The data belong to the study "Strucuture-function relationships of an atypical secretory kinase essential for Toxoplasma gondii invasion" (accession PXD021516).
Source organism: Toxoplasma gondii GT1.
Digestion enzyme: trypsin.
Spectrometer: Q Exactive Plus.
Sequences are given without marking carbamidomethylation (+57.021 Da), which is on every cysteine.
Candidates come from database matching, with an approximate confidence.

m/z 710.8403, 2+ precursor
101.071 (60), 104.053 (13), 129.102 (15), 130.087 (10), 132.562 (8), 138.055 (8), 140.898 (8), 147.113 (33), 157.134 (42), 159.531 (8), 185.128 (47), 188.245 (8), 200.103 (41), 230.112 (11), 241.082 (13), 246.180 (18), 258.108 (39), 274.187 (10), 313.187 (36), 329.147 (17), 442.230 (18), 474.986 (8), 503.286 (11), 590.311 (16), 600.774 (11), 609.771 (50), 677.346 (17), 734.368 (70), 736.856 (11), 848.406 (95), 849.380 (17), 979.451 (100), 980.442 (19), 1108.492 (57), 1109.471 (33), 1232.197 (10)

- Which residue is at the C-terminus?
  Lysine, K.

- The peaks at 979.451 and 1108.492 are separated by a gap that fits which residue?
  The gap comes to 129.041. The residue that fits is glutamate (E), residue mass 129.043.

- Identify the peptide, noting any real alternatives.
  IAQEMNGSSGAEVK 0.99

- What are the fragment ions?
  101.071 Q immonium, 104.053 M immonium, 129.102 y1-H2O, 130.087 y1-NH3, 147.113 y1, 157.134 a2, 185.128 b2, 200.103 internal-AQ, 230.112 internal-QE-CO, 246.180 y2, 258.108 internal-QE, 313.187 b3, 329.147 internal-AQE, 442.230 b4, 503.286 y5, 590.311 y6, 609.771 y12-H2O²⁺, 677.346 y7, 734.368 y8, 848.406 y9, 979.451 y10, 1108.492 y11

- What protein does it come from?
  Putative tat-binding family protein (TGGT1_261010, A0A125YT32), residues 350 to 363.

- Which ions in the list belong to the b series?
  b2, b3 and b4.

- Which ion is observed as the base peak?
  mz=979.451; ion=y10; description=the last 10 residues (MNGSSGAEVK), charge 1+